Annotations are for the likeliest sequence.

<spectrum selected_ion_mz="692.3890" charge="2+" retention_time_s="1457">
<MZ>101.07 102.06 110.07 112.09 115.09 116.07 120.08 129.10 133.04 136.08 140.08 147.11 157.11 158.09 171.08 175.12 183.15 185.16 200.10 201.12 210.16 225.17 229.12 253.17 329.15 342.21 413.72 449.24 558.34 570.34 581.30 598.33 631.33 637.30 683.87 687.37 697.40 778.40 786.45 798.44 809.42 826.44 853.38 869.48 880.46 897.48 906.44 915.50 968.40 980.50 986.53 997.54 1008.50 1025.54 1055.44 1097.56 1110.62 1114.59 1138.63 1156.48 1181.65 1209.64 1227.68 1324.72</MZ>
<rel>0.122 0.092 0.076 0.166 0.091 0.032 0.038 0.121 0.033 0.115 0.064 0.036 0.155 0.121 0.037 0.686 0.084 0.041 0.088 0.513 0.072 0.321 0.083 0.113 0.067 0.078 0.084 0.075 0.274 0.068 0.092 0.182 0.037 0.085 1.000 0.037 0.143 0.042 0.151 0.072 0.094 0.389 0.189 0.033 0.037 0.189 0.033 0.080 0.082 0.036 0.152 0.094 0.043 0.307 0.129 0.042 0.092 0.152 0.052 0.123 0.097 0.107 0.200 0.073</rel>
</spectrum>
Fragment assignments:
mz,ion
175.12,y1
558.34,y5
687.37,y6
786.45,y7
915.50,y8
986.53,y9
1114.59,y10
1227.68,y11
598.33,b5
697.40,b6
826.44,b7
413.72,b7++
897.48,b8
449.24,b8++
1025.54,b9
1138.63,b10
1209.64,b11
157.11,y1-H2O
158.09,y1-NH3
342.21,y3-NH3
1097.56,y10-NH3
253.17,b2-NH3
581.30,b5-NH3
809.42,b7-NH3
880.46,b8-NH3
1008.50,b9-NH3
570.34,a5
798.44,a7
869.48,a8
997.54,a9
1110.62,a10
1181.65,a11
683.87,p-NH3++
200.10,internal QA
329.15,internal QAE
101.07,Imm-Q
102.06,Imm-E
112.09,Imm-R-NH3
Rank 1: RIQAEVEAQLAR
Probability: 99%
Elemental formula: C58H102N20O19
Calculated monoisotopic mass: 1382.7630 Da
Mass error: +0.3 ppm
Bond coverage: 11 of 11
Measured neutral mass: 1382.763 Da
Residues the ladder does not order: none
Another precursor seems to contribute: DITSDSENSNFR, 2+, precursor 692.80. Ions: b2 229.12, y5 637.30, y7 853.38, y8 968.40, y9 1055.44, y10 1156.48

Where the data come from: The sample analysed here came from Homo sapiens. Sample conditions: strain: HCT116; material: cultured cells; extract: cytoplasmic fraction; treatment: untreated; method: shotgun LC-MS/MS, Q Exactive. Digest: trypsin. The fragmentation method was HCD.